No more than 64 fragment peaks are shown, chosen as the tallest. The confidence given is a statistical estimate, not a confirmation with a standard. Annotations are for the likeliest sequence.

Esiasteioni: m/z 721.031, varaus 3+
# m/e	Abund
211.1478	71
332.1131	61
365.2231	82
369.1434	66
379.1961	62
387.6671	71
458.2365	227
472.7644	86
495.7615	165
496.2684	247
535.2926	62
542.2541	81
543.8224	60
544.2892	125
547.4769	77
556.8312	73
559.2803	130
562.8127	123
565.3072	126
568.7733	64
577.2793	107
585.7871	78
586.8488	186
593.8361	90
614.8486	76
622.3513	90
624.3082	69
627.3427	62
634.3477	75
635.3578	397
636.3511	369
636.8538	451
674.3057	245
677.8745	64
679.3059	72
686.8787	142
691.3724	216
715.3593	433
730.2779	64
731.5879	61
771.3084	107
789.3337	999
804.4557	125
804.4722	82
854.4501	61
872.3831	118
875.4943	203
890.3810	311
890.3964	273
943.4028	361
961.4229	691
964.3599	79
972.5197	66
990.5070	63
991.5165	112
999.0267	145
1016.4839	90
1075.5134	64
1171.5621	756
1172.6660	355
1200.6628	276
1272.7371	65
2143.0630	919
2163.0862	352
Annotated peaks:
458.2365	y_4
559.2803	y_5
674.3057	y_6
789.3337	y_7
890.3810	y_8
961.4229	y_9
1171.5621	y_11
679.3059	y_13^2+
634.3477	b_6
691.3724	b_7
804.4557	b_8
875.4943	b_9
990.5070	b_10
495.7615	b_10^2+
544.2892	b_11^2+
1200.6628	b_12
636.3511	b_13^2+
686.8787	b_14^2+
542.2541	y_5-17
771.3084	y_7-18
872.3831	y_8-18
943.4028	y_9-18
577.2793	y_11-18^2+
972.5197	b_10-18
535.2926	b_11-18^2+
627.3427	b_13-18^2+
677.8745	b_14-18^2+
1172.6660	a_12
715.3593	p-17^3+
636.8538	b_13^2+ M+1
Match: FKTSGLGIADPIATN(+0.98)DTPEGR
Probability: 0.99
Competing matches: nothing close
PTMs: deamidation on N15
Explained intensity: 62%
Source protein: Outer membrane protein OmpA (SAMN05444388_103241, A0A1M5KWV7)
Location: 185-205
Protein's organism: Flavobacterium johnsoniae
Observed mass: 2160.071 Da
Stretches of unproven order: F1-L6, P18-R21

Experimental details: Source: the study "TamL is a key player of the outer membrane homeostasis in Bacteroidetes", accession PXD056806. The material is from Flavobacterium johnsoniae. Conditions of this sample: medium: CYE medium. The digest was prepared with trypsin. Recorded on timsTOF Pro.